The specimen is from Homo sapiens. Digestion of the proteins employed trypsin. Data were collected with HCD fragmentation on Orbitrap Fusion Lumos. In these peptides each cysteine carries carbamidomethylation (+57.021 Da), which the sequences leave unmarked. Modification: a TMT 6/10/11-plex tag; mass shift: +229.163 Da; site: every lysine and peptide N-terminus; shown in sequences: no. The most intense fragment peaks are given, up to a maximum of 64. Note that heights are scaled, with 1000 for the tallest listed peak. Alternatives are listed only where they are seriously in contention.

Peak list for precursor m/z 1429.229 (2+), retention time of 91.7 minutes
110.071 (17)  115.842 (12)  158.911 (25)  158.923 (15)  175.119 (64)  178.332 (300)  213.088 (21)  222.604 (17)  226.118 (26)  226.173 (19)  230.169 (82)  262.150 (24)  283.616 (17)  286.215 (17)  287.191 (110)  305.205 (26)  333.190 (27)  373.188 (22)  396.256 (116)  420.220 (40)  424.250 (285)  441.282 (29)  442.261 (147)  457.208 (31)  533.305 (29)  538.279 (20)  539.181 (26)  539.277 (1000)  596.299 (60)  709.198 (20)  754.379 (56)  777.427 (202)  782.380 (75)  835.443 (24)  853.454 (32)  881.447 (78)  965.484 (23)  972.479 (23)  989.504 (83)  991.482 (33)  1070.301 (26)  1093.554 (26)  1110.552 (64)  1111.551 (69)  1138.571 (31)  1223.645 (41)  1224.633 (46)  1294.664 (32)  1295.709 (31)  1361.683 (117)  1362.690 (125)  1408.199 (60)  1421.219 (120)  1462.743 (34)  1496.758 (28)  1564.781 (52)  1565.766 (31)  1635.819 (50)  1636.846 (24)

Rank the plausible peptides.
GHN[+0.9840]GWVTQIATTPQFPDMILSASR (confident)

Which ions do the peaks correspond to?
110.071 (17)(immonium H)  115.842 (12)(unknown)  158.911 (25)(unknown)  158.923 (15)(unknown)  175.119 (64)(y(1))  178.332 (300)(unknown)  213.088 (21)(int. PD)  222.604 (17)(unknown)  226.118 (26)(int. PQ)  226.173 (19)(unknown)  230.169 (82)(intact tag)  262.150 (24)(y(2))  283.616 (17)(unknown)  286.215 (17)(unknown)  287.191 (110)(b(1))  305.205 (26)(unknown)  333.190 (27)(y(3))  373.188 (22)(int. PQF)  396.256 (116)(a(2))  420.220 (40)(y(4))  424.250 (285)(b(2))  441.282 (29)(unknown)  442.261 (147)(unknown)  457.208 (31)(int. PDMI)  533.305 (29)(y(5))  538.279 (20)(unknown)  539.181 (26)(unknown)  539.277 (1000)(b(3))  596.299 (60)(b(4))  709.198 (20)(unknown)  754.379 (56)(a(5))  777.427 (202)(y(7))  782.380 (75)(b(5))  835.443 (24)(unknown)  853.454 (32)(a(6))  881.447 (78)(b(6))  965.484 (23)(b(7)-NH3)  972.479 (23)(y(9)-NH3)  989.504 (83)(y(9))  991.482 (33)(unknown)  1070.301 (26)(unknown)  1093.554 (26)(unknown)  1110.552 (64)(b(8))  1111.551 (69)(b(8) M+1)  1138.571 (31)(unknown)  1223.645 (41)(b(9))  1224.633 (46)(unknown)  1294.664 (32)(b(10))  1295.709 (31)(unknown)  1361.683 (117)(y(12))  1362.690 (125)(y(12) M+1)  1408.199 (60)(unknown)  1421.219 (120)(unknown)  1462.743 (34)(y(13))  1496.758 (28)(b(12))  1564.781 (52)(unknown)  1565.766 (31)(unknown)  1635.819 (50)(unknown)  1636.846 (24)(unknown)

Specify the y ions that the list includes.
y1, y2, y3, y4, y5, y7, y9, y12 and y13.

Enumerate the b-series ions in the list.
b1, b2, b3, b4, b5, b6, b8, b9, b10 and b12.

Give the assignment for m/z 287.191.
At m/z 287.191: b(1), corresponding to the first residue (G), charge 1+.